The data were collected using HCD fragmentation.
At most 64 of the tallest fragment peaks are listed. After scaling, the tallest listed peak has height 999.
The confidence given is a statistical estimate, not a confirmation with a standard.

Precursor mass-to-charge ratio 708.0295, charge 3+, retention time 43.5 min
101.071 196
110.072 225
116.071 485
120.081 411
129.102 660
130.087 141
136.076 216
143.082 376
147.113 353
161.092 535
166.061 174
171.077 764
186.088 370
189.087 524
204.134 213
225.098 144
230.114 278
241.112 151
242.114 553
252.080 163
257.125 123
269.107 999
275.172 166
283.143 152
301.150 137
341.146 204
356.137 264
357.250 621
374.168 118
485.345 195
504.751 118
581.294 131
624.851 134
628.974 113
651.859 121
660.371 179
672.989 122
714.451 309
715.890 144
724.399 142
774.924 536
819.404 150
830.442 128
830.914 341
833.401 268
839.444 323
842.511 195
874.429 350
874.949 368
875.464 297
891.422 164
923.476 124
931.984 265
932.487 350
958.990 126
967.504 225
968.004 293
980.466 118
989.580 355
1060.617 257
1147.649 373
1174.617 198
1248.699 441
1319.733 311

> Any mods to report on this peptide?
No reportable modification.

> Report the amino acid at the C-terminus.
Lysine, written K.

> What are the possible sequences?
1) STANAETQATSAFQTQKPLK	99%

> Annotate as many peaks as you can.
101.071 [imm. Q] | 120.081 [imm. F] | 129.102 [y1-18] | 130.087 [y1-17] | 147.113 [y1] | 161.092 [a2] | 171.077 [b2-18] | 186.088 [AN internal] | 189.087 [b2] | 230.114 [TQ internal] | 242.114 [b3-18] | 257.125 [ANA internal] | 301.150 [TQA internal] | 357.250 [y3] | 374.168 [b4] | 485.345 [y4] | 624.851 [y11(2+)] | 651.859 [y12-17(2+)] | 660.371 [y12(2+)] | 714.451 [y6] | 715.890 [y13-17(2+)] | 724.399 [y13(2+)] | 774.924 [y14(2+)] | 830.442 [y15-18(2+)] | 839.444 [y15(2+)] | 842.511 [y7] | 923.476 [y17-17(2+)] | 931.984 [y17(2+)] | 932.487 [y17(2+)+i] | 958.990 [y18-17(2+)] | 967.504 [y18(2+)] | 968.004 [y18(2+)+i] | 989.580 [y8] | 1060.617 [y9] | 1147.649 [y10] | 1248.699 [y11] | 1319.733 [y12]

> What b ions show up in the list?
b2 and b4.

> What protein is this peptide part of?
Retinoblastoma-associated protein (RB1, P06400), residues 624 to 643.